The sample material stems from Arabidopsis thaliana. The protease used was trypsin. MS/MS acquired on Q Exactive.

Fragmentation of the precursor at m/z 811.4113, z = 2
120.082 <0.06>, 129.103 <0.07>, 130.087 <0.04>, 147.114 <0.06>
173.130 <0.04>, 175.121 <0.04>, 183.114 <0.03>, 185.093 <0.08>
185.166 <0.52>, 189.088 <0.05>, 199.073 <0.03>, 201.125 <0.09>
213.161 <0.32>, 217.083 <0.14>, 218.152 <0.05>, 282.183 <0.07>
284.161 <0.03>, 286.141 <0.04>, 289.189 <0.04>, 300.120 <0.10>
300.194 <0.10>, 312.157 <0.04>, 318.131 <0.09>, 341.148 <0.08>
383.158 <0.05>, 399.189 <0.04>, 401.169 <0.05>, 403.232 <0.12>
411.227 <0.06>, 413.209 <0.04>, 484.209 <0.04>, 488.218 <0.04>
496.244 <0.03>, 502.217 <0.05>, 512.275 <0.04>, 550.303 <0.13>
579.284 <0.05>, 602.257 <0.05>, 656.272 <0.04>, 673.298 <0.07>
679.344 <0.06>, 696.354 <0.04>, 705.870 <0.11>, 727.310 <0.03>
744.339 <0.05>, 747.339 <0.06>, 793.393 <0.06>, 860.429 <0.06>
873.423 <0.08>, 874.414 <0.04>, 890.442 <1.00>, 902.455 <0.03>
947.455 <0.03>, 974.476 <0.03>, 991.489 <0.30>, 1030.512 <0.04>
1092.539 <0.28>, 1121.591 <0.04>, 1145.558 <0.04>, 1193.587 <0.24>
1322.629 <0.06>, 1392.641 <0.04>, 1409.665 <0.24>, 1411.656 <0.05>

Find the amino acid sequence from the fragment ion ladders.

The precursor at m/z 811.4113 with charge 2+ has a neutral mass of 1620.808 Da.

The y-ion series, read from the C-terminus, with a start of 19.018 (water plus a proton):
y1 147.114: +128.096 = K
y2 218.152: +71.038 = A
y3 289.189: +71.037 = A
y4 403.232: +114.043 = N
y5 550.303: +147.071 = F
y6 679.344: +129.041 = E
y7 793.393: +114.049 = N
y8 890.442: +97.049 = P
y9 991.489: +101.047 = T
y10 1092.539: +101.050 = T
y11 1193.587: +101.048 = T
y12 1322.629: +129.042 = E
y13 1409.665: +87.036 = S
Delta (MH+ - last y): 212.15 = a gap consistent with L/I + V

The b ladder begins at 1.007 (a proton) and is read from the N-terminus:
b2 213.161: +212.154 = a gap consistent with L/I + V
b3 300.194: +87.033 = S

Together the steps give <gap 212.154>SETTTPNEFNAAK, with each open stretch written as its mass.

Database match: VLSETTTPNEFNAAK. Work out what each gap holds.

212.154 = VL (calculated 212.152)
The whole peptide comes to 1620.800 Da, against 1620.808 measured.

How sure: confident
Marked peaks: 147.11 y1, 218.15 y2, 289.19 y3, 403.23 y4, 550.30 y5, 679.34 y6, 793.39 y7, 890.44 y8, 991.49 y9, 496.24 y9^2+, 1092.54 y10, 1193.59 y11, 1322.63 y12, 1409.67 y13, 213.16 b2, 300.19 b3, 129.10 y1-H2O, 130.09 y1-NH3, 201.13 y2-NH3, 873.42 y8-NH3, 1392.64 y13-NH3, 282.18 b3-H2O, 411.23 b4-H2O, 512.28 b5-H2O, 185.17 a2, 189.09 SE-CO internal, 199.07 SE-H2O internal, 217.08 SE internal, 300.12 SET-H2O internal, 318.13 SET internal, 341.15 PNE internal, 488.22 PNEF internal, 602.26 PNEFN internal, 673.30 PNEFNA internal, 120.08 imm. F